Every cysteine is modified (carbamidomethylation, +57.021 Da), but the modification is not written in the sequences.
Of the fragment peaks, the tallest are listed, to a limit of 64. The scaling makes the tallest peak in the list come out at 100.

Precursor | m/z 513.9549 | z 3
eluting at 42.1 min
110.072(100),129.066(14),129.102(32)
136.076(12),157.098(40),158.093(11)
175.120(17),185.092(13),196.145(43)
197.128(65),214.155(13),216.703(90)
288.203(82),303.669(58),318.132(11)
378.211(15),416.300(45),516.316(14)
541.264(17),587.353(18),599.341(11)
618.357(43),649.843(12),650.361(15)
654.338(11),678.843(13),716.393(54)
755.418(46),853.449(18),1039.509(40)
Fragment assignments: 416.300 = y3+, 618.357 = y5+, 755.418 = y6+, 378.211 = y6++, 599.341 = y10++, 129.102 = y1-H2O+, 541.264 = b5-H2O+, 654.338 = b6-H2O+, 214.155 = a2+, 318.132 = int. TTD, 110.072 = Imm-H
Best match: QITTDLLHSDLRK (strong)
PTMs: none | Monoisotopic mass: 1538.8417 Da | Mass error: +0.8 ppm | Matched intensity: 35% | Bonds covered: 4 of 12 | Neutral mass: 1538.843 Da | Stretches of unproven order: Q1-T3, T4-L7, S9-D10, L11-K13

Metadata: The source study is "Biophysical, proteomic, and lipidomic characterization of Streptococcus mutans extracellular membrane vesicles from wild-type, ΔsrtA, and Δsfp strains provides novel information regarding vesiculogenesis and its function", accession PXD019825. Species: Streptococcus mutans serotype C. Recorded for this sample: material: cytoplasmic membrane; medium: Terleckyj defined medium; genotype: wild type. Digested with trypsin. Which instrument? Q Exactive HF.